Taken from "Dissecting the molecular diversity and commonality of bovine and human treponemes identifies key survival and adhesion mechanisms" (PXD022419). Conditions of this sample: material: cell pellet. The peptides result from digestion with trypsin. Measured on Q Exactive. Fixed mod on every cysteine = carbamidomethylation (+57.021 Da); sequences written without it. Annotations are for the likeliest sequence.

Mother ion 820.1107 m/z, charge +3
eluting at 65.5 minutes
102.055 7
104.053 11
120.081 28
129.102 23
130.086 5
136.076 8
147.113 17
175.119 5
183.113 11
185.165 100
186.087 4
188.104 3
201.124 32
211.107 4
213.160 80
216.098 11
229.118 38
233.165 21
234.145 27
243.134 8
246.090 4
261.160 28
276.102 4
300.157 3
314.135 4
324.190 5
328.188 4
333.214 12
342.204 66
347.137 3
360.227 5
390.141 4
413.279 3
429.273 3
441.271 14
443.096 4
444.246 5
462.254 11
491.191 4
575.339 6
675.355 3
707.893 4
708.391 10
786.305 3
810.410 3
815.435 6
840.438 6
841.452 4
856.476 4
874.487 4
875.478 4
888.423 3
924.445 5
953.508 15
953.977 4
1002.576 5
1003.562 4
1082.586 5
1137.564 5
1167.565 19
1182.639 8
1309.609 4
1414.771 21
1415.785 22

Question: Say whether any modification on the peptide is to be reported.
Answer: No, none.

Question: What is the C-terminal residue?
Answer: Lysine, written K.

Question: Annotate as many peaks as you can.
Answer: 102.055 is imm E; 104.053 is imm M; 129.102 is y1-H2O; 130.086 is y1-NH3; 147.113 is y1; 183.113 is internal IS-H2O; 185.165 is a2; 188.104 is internal NT-CO; 201.124 is internal IS; 211.107 is internal VE-H2O; 213.160 is b2; 216.098 is internal NT; 229.118 is internal VE; 234.145 is y2; 243.134 is internal IE; 246.090 is internal MN; 276.102 is internal SGM; 300.157 is internal DAI; 314.135 is internal TPD; 324.190 is b3-H2O; 328.188 is internal VEV; 333.214 is y3; 342.204 is b3; 347.137 is internal MNT; 390.141 is internal SGMN; 413.279 is a4; 441.271 is b4; 444.246 is y4-H2O; 462.254 is y4; 575.339 is y5; 707.893 is y13++; 815.435 is y15++; 856.476 is y8-H2O; 874.487 is y8; 1002.576 is y9; 1414.771 is y13; 1415.785 is y13 isotope

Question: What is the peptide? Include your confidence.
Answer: LVEVISGMNTPDTVKDAIIEVSK
Match confidence: 99%

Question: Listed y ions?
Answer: y1, y2, y3, y4, y5, y8, y9, y13 and y15.